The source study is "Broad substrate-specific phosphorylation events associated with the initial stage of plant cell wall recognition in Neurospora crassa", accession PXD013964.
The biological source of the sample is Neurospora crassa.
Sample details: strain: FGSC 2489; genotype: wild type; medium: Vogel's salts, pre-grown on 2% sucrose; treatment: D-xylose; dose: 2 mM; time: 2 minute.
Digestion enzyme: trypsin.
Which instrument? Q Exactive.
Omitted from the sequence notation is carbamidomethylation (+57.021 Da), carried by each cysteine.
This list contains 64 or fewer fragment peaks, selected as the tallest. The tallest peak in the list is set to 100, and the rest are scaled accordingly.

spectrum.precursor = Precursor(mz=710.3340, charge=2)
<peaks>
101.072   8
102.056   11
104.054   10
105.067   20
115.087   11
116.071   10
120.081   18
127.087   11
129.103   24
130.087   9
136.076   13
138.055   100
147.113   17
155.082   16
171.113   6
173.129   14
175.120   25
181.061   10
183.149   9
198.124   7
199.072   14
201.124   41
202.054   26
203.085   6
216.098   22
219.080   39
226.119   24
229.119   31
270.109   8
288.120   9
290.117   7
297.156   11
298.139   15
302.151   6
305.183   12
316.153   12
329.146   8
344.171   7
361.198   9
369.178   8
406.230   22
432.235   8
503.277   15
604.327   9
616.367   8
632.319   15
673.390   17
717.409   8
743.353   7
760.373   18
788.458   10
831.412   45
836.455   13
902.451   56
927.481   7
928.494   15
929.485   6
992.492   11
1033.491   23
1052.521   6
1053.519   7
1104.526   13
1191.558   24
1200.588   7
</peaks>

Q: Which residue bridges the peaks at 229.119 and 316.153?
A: gap=87.034; residue=serine (S); residue mass=87.032

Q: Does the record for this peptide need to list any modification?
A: No modification to report.

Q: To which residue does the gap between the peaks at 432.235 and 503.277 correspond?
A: A gap of 71.042 fits alanine (A), residue mass 71.037.

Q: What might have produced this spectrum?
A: VESAMAAQEAAWR
Chance of being right: 0.99

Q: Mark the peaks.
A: y8 = 902.451, y7 = 831.412, a2 = 201.124, b2 = 229.119, y1 = 175.120, y11 = 1191.558, y9 = 1033.491, y6 = 760.373, y4 = 503.277, b3-H2O = 298.139, y5 = 632.319, y10 = 1104.526, b3 = 316.153, imm(E) = 102.056, imm(M) = 104.054, y2 = 361.198, int ESA = 288.120, int ESA-H2O = 270.109, int AQE = 329.146, imm(Q) = 101.072, y3 = 432.235, b4-H2O = 369.178, y2-NH3 = 344.171, int SAM = 290.117, y6-NH3 = 743.353